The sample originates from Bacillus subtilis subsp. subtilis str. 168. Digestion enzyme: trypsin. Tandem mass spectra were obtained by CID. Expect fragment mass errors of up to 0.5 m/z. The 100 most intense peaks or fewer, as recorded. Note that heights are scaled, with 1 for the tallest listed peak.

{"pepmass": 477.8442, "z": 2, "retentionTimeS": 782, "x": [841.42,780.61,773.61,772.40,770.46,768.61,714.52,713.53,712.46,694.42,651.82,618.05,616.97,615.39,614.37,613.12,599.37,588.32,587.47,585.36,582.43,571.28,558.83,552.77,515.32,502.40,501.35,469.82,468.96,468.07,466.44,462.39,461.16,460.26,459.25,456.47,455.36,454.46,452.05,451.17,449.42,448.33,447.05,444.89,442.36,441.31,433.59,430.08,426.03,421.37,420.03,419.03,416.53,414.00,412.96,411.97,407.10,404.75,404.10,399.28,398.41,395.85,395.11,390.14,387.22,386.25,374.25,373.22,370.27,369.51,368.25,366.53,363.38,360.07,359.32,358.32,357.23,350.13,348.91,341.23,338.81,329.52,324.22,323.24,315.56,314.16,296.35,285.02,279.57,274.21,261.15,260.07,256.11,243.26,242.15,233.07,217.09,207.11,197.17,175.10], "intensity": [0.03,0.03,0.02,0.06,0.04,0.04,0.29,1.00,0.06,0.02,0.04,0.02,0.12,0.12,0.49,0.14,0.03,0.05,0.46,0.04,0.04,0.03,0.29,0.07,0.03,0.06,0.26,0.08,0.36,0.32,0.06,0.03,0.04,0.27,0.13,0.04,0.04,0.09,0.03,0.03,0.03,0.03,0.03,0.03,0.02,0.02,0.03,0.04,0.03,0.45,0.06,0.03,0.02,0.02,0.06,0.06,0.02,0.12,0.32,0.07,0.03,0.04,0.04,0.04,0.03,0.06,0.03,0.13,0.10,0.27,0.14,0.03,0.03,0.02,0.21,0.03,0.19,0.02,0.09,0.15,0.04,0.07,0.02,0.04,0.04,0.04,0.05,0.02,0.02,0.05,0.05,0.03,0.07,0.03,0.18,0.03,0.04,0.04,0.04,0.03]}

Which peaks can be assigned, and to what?
175.10 (y1) | 274.21 (y2) | 373.22 (y3) | 501.35 (y4) | 614.37 (y5) | 713.53 (y6) | 357.23 (y6²⁺) | 421.37 (y7²⁺) | 242.15 (b2) | 341.23 (b3) | 454.46 (b4) | 582.43 (b5) | 780.61 (b7) | 256.11 (y2-H2O) | 323.24 (b3-H2O) | 468.96 (precursor-H2O²⁺) | 374.25 (y3 13C) | 455.36 (b4 13C) | 502.40 (y4 13C) | 615.39 (y5 13C) | 714.52 (y6 13C)

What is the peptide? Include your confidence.
IKVIKVVR
P(correct): 0.99

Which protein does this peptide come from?
Large ribosomal subunit protein bL12 (rplL, P02394), residues 69 to 76.